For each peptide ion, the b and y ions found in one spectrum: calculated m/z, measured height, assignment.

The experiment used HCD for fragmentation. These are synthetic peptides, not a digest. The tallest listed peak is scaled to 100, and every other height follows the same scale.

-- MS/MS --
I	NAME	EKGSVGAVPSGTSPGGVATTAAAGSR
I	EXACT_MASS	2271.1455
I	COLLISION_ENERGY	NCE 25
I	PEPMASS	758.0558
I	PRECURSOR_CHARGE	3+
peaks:
[175.119] 1.1 = y1
[258.145] 0.9 = b2
[262.151] 1.3 = y2
[315.166] 0.8 = b3
[317.169] 0.4 = y7++
[319.172] 6.5 = y3
[367.693] 0.9 = y8++
[390.210] 8.2 = y4
[402.198] 1.3 = b4
[403.212] 0.5 = y9++
[452.746] 0.6 = y10++
[461.247] 13.9 = y5
[485.254] 0.4 = b11++
[501.267] 3.0 = b5
[532.284] 15.7 = y6
[535.777] 3.6 = b12++
[558.288] 100.0 = b6
[558.294] 100.0 = y13++
[579.293] 6.5 = b13++
[601.810] 14.2 = y14++
[627.820] 0.8 = b14++
[629.325] 7.4 = b7
[633.331] 20.0 = y7
[652.334] 0.8 = y15++
[656.331] 2.3 = b15++
[680.844] 1.5 = y16++
[684.841] 9.8 = b16++
[724.360] 0.9 = y17++
[728.394] 45.2 = b8
[734.376] 51.7 = b17++
[734.379] 51.7 = y8
[769.894] 8.1 = b18++
[772.887] 78.1 = y18++
[805.416] 53.4 = y9
[820.418] 3.5 = b19++
[822.421] 8.8 = y19++
[825.446] 0.9 = b9
[870.942] 0.8 = b20++
[886.450] 1.2 = y21++
[904.485] 6.7 = y10
[906.460] 1.8 = b21++
[912.479] 2.3 = b10
[935.984] 0.3 = y22++
[941.979] 1.6 = b22++
[961.506] 6.0 = y11
[969.500] 1.9 = b11
[977.497] 1.5 = b23++
[979.500] 0.2 = y23++
[1018.528] 9.1 = y12
[1070.548] 6.5 = b12
[1115.580] 30.5 = y13
[1157.580] 27.2 = b13
[1202.612] 2.6 = y14
[1303.660] 0.7 = y15
[1311.654] 0.9 = b15
[1360.682] 0.4 = y16
[1368.675] 1.7 = b16
[1447.714] 0.4 = y17
[1467.744] 1.4 = b17
[1538.781] 0.5 = b18
[1544.766] 0.5 = y18

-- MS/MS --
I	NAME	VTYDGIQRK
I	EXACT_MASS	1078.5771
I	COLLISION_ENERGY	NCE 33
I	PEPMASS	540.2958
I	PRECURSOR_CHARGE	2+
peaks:
[147.113] 3.0 = y1
[201.123] 36.7 = b2
[301.193] 11.1 = y5++
[303.214] 5.5 = y2
[358.706] 10.0 = y6++
[364.187] 0.5 = b3
[431.272] 14.1 = y3
[440.238] 48.1 = y7++
[479.214] 3.4 = b4
[490.762] 56.4 = y8++
[536.235] 1.1 = b5
[544.357] 6.8 = y4
[601.378] 83.4 = y5
[716.405] 74.9 = y6
[879.468] 100.0 = y7
[933.479] 1.6 = b8
[980.516] 34.8 = y8

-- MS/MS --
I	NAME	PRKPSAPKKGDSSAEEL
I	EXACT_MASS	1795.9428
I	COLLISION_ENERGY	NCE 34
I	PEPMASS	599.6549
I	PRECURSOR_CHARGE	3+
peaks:
[132.102] 55.0 = y1
[254.161] 15.5 = b2
[261.145] 7.3 = y2
[319.193] 13.2 = b6++
[382.256] 13.2 = b3
[581.838] 15.7 = b11++
[625.354] 7.4 = b12++
[637.378] 41.0 = b6
[668.870] 18.7 = b13++
[704.389] 71.3 = b14++
[768.910] 100.0 = b15++
[772.402] 6.2 = y15++
[833.431] 49.9 = b16++
[862.526] 13.4 = b8
[990.621] 6.4 = b9

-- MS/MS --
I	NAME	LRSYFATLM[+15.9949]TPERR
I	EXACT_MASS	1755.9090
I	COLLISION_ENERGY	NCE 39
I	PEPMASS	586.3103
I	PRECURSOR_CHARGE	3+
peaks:
[166.114] 42.0 = y2++
[175.119] 100.0 = y1
[270.192] 5.9 = b2
[279.161] 27.5 = y4++
[329.685] 7.5 = y5++
[331.220] 5.6 = y2
[334.182] 2.5 = b5++
[357.224] 2.3 = b3
[369.700] 2.0 = b6++
[403.203] 1.7 = y6++
[420.224] 4.1 = b7++
[520.288] 9.1 = b4
[545.787] 1.5 = y9++
[557.315] 17.1 = y4
[619.322] 1.9 = y10++
[658.363] 5.1 = y5
[667.356] 12.4 = b5
[738.393] 18.5 = b6
[744.369] 3.1 = y12++
[839.441] 19.0 = b7
[952.525] 5.5 = b8

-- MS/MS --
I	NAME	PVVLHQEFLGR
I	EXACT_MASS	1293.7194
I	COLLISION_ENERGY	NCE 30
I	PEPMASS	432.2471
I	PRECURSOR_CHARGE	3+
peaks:
[175.119] 10.3 = y1
[197.128] 26.6 = b2
[232.140] 16.6 = y2
[246.650] 2.1 = y4++
[273.674] 7.6 = b5++
[296.197] 18.1 = b3
[337.703] 10.5 = b6++
[345.224] 15.6 = y3
[402.224] 6.2 = b7++
[409.281] 8.1 = b4
[443.730] 100.0 = y7++
[475.758] 1.1 = b8++
[492.293] 34.4 = y4
[500.272] 37.4 = y8++
[532.300] 2.7 = b9++
[546.340] 9.2 = b5
[549.806] 43.0 = y9++
[599.341] 43.6 = y10++
[621.336] 42.8 = y5
[749.394] 52.9 = y6
[803.441] 1.5 = b7
[886.453] 27.5 = y7
[999.537] 10.3 = y8

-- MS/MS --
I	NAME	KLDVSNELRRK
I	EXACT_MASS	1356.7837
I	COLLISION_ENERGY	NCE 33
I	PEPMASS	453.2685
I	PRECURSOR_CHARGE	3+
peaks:
[147.113] 2.9 = y1
[242.186] 1.3 = b2
[286.703] 10.3 = y4++
[303.214] 1.9 = y2
[451.762] 5.0 = y7++
[501.296] 43.1 = y8++
[528.296] 0.9 = b9++
[558.810] 70.8 = y9++
[572.399] 1.1 = y4
[606.346] 6.3 = b10++
[615.352] 100.0 = y10++

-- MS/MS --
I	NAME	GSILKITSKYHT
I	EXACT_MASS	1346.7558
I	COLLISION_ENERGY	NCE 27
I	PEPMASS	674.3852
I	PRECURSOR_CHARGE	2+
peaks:
[120.066] 10.6 = y1
[257.124] 33.7 = y2
[258.145] 22.6 = b3
[371.229] 27.0 = b4
[489.274] 29.2 = y8++
[545.816] 23.9 = y9++
[612.408] 38.8 = b6
[614.856] 100.0 = b11++
[736.362] 32.3 = y6
[849.446] 46.3 = y7
[977.541] 38.7 = y8
[1091.646] 13.8 = b10

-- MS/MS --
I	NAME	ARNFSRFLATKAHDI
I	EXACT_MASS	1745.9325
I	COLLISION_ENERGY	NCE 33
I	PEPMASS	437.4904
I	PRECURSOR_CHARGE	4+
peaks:
[132.102] 21.8 = y1
[228.146] 4.5 = b2
[247.129] 15.1 = y2
[292.164] 4.6 = y5++
[342.188] 5.7 = b3
[342.687] 3.9 = y6++
[366.699] 39.3 = b6++
[384.188] 16.6 = y3
[440.233] 36.7 = b7++
[455.225] 18.0 = y4
[489.257] 5.4 = b4
[496.775] 56.2 = b8++
[500.944] 100.0 = b13+++
[507.272] 5.8 = y13+++
[532.293] 54.0 = b9++
[539.287] 53.8 = b14+++
[582.817] 18.4 = b10++
[583.320] 26.5 = y5
[629.849] 3.3 = y11++
[646.865] 23.7 = b11++
[682.383] 15.8 = b12++
[684.367] 7.0 = y6
[760.404] 8.9 = y13++

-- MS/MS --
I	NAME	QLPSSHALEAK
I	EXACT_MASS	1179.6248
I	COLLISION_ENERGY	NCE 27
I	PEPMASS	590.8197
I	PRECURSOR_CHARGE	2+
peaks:
[147.113] 4.8 = y1
[218.150] 13.1 = y2
[242.150] 26.3 = b2
[334.690] 0.4 = y6++
[339.203] 1.0 = b3
[347.193] 1.5 = y3
[378.206] 1.0 = y7++
[421.722] 0.6 = y8++
[460.277] 2.1 = y4
[470.248] 69.6 = y9++
[517.767] 0.8 = b10++
[526.790] 4.3 = y10++
[531.314] 3.2 = y5
[668.373] 3.8 = y6
[755.405] 2.5 = y7
[842.437] 4.6 = y8
[939.489] 100.0 = y9
[963.489] 2.6 = b9
[1034.526] 1.3 = b10
[1052.573] 1.0 = y10

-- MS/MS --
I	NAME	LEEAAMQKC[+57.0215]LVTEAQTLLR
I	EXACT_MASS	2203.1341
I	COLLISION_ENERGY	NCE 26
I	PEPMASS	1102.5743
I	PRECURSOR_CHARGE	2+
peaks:
[175.119] 17.5 = y1
[401.287] 11.3 = y3
[502.335] 9.9 = y4
[514.251] 12.0 = b5
[630.393] 15.0 = y5
[645.291] 36.0 = b6
[701.430] 35.5 = y6
[773.350] 33.8 = b7
[845.953] 15.0 = y14++
[881.471] 33.4 = y15++
[901.445] 17.6 = b8
[916.990] 56.5 = y16++
[931.521] 100.0 = y8
[981.511] 74.8 = y17++
[1030.589] 52.0 = y9
[1046.032] 10.9 = y18++
[1061.475] 15.4 = b9
[1174.559] 27.2 = b10
[1273.628] 37.3 = b11
[1303.704] 89.6 = y11
[1431.799] 36.4 = y12
[1559.857] 17.0 = y13

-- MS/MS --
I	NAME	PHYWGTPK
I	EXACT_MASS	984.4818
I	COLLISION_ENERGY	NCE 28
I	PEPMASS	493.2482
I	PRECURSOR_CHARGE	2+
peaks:
[147.113] 13.0 = y1
[235.119] 93.6 = b2
[244.166] 46.2 = y2
[345.213] 2.8 = y3
[398.182] 9.0 = b3
[402.235] 5.2 = y4
[444.722] 100.0 = y7++
[588.314] 19.0 = y5
[641.283] 2.6 = b5
[742.331] 15.0 = b6
[751.377] 71.5 = y6
[888.436] 17.5 = y7

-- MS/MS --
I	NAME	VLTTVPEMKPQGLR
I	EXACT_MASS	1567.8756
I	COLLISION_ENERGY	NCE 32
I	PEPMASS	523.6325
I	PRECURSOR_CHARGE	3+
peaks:
[175.119] 1.4 = y1
[213.160] 13.0 = b2
[285.672] 2.8 = y5++
[314.207] 1.8 = b3
[345.224] 1.5 = y3
[349.719] 1.1 = y6++
[415.239] 5.3 = y7++
[473.283] 1.1 = y4
[479.761] 2.6 = y8++
[514.324] 0.3 = b5
[528.287] 100.0 = y9++
[570.336] 30.0 = y5
[577.821] 11.8 = y10++
[628.345] 3.5 = y11++
[678.869] 18.3 = y12++
[698.431] 5.7 = y6
[735.411] 2.5 = y13++
[829.471] 10.0 = y7
[958.514] 4.3 = y8
[1055.567] 32.6 = y9
[1154.635] 1.6 = y10

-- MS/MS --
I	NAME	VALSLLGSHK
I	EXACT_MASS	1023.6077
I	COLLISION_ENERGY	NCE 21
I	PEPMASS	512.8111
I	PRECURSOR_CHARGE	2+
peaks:
[147.113] 7.3 = y1
[171.113] 48.7 = b2
[284.172] 1.9 = y2
[284.197] 19.3 = b3
[371.229] 13.9 = b4
[427.758] 100.0 = y8++
[428.225] 24.5 = y4
[463.277] 46.8 = y9++
[484.313] 14.3 = b5
[541.309] 42.7 = y5
[597.397] 11.5 = b6
[654.393] 22.4 = y6
[741.425] 63.3 = y7
[854.509] 53.5 = y8
[878.509] 5.4 = b9
[925.547] 9.6 = y9

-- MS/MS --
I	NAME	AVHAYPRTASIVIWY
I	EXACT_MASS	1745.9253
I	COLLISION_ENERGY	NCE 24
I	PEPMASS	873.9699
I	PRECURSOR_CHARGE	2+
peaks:
[182.081] 0.6 = y1
[308.172] 8.8 = b3
[368.160] 37.9 = y2
[379.209] 10.3 = b4
[481.245] 7.8 = y3
[527.775] 3.5 = b10++
[542.272] 10.6 = b5
[580.313] 2.1 = y4
[584.317] 22.8 = b11++
[633.851] 96.2 = b12++
[690.393] 100.0 = b13++
[693.397] 0.8 = y5
[783.433] 37.8 = b14++
[788.917] 10.7 = y13++
[967.511] 1.0 = b9
[1054.543] 0.9 = b10
[1167.627] 9.7 = b11
[1205.668] 10.3 = y10
[1266.695] 25.1 = b12
[1368.731] 4.9 = y11
[1379.779] 45.7 = b13
[1439.768] 5.3 = y12